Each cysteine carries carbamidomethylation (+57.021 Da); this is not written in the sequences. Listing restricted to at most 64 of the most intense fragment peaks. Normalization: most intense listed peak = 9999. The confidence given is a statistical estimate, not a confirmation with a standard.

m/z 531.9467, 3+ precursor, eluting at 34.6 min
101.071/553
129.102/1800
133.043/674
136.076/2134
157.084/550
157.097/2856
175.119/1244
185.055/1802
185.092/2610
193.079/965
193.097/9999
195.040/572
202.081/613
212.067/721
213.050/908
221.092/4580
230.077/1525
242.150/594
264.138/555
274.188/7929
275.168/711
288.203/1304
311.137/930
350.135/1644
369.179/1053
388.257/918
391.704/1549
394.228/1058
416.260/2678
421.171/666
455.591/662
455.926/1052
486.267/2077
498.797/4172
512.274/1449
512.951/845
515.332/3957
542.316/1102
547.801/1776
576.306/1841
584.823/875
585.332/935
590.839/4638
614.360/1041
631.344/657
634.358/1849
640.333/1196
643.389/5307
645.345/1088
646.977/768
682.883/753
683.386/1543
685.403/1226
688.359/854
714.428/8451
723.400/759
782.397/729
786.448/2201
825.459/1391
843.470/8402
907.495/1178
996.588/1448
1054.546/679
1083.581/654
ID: DNPSPSPITAKPDVR
Confidence: 99%
Formula: C68H112N20O24; Bonds covered: 11 of 14; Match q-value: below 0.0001; Precursor neutral mass: 1592.818 Da; Stretches of unproven order: D1-N2, P7-I8, P12-D13
Labelled peaks:
mz,ion
175.119,y1
202.081,a2
212.067,b2-H2O
213.050,b2-NH3
230.077,b2
274.188,y2
369.179,internal-PSPS
455.591,y13(3+)
455.926,y13(3+) iso1
486.267,y4
498.797,y9(2+)
542.316,y10(2+)
590.839,y11(2+)
614.360,y5
634.358,y12(2+)
682.883,y13(2+)
685.403,y6
786.448,y7
996.588,y9
Probably co-isolated: GYEAQVQLR (2+, m/z 532.28): b2 221.092, y2 288.203, b3 350.135, y3 416.260, b4 421.171, y4 515.332, y5 643.389, y6 714.428, y7 843.470

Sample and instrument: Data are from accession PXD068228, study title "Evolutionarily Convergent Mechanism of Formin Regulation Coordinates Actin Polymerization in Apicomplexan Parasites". The sample under study is from Toxoplasma gondii ME49. Recorded for this sample: strain: ME49; extract: in-gel tryptic digest. The peptides come from proteins digested with trypsin. Source instrument: Orbitrap Eclipse.